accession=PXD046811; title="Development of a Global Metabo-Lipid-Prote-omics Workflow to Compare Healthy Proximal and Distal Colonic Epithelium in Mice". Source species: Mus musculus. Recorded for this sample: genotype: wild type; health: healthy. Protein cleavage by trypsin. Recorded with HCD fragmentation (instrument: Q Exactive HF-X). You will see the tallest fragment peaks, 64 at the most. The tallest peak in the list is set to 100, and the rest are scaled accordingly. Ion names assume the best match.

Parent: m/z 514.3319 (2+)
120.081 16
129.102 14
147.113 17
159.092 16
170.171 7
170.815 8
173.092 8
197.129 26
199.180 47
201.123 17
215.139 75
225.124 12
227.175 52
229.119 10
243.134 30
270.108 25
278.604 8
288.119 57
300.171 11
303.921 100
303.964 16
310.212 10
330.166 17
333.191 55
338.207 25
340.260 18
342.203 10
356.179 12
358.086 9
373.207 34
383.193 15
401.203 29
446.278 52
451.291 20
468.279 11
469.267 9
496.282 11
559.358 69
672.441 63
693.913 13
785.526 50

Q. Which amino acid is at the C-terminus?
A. Lysine, written K.

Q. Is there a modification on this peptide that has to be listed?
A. Modifications to report: none.

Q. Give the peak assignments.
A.
147.11: y1
333.19: y2
446.28: y3
559.36: y4
672.44: y5
785.53: y6
243.13: b2
129.10: y1-H2O
225.12: b2-H2O
338.21: b3-H2O
451.29: b4-H2O
215.14: a2
199.18: internal-LI-CO
227.18: internal-LI
300.17: internal-LW
340.26: internal-LIL
159.09: W immonium

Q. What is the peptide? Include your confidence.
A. ELILLLWK
Certainty: secure, 99%